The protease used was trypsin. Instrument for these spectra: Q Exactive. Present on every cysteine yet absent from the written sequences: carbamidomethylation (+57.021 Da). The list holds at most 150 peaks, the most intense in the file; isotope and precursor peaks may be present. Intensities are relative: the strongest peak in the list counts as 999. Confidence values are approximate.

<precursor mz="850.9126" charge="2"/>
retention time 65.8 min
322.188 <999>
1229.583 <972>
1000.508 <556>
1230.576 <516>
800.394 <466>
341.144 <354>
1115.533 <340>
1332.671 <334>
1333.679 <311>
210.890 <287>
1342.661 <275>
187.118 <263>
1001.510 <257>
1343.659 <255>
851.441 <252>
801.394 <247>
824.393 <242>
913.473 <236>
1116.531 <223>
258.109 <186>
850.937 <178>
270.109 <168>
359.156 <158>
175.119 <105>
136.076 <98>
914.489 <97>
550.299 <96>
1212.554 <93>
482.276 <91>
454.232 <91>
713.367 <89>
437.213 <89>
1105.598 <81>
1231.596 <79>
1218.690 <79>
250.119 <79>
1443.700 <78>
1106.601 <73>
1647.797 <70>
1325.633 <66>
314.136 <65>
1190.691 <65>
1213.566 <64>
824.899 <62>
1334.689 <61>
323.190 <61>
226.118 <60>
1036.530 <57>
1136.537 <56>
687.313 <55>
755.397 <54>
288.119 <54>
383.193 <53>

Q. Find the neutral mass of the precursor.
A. M = (m/z − 1.00728) × 2 = 1699.811 Da.

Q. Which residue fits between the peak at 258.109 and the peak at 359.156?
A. Taking the difference yields 101.047, in agreement with threonine (T), residue mass 101.048.

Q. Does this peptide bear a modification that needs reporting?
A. No modifications to list.

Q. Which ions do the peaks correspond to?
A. 175.119 (y1) | 322.188 (y2) | 437.213 (y3) | 550.299 (y4) | 713.367 (y5) | 800.394 (y6) | 913.473 (y7) | 1000.508 (y8) | 1115.533 (y9) | 1229.583 (y10) | 1342.661 (y11) | 1443.700 (y12) | 258.109 (b3) | 359.156 (b4) | 1212.554 (y10-17) | 1325.633 (y11-17) | 341.144 (b4-18) | 454.232 (b5-18) | 270.109 (internal DAT-18) | 288.119 (internal DAT) | 136.076 (imm. Y) | 323.190 (y2 13C) | 801.394 (y6 13C) | 1001.510 (y8 13C) | 1116.531 (y9 13C) | 1213.566 (y10-17 13C) | 1230.576 (y10 13C) | 1343.659 (y11 13C)

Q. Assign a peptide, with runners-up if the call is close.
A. ADATLNDSLSYLDFR
Match confidence: very high

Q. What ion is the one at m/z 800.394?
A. m/z 800.394 is identified as y6, representing the last 6 residues (SYLDFR), charge 1+.

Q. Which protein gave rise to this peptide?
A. FliY, amino acid ABC transporter, periplasmic amino acid-binding protein (fliY, Q578H0), residues 181 to 195.

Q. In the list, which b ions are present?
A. b3 and b4.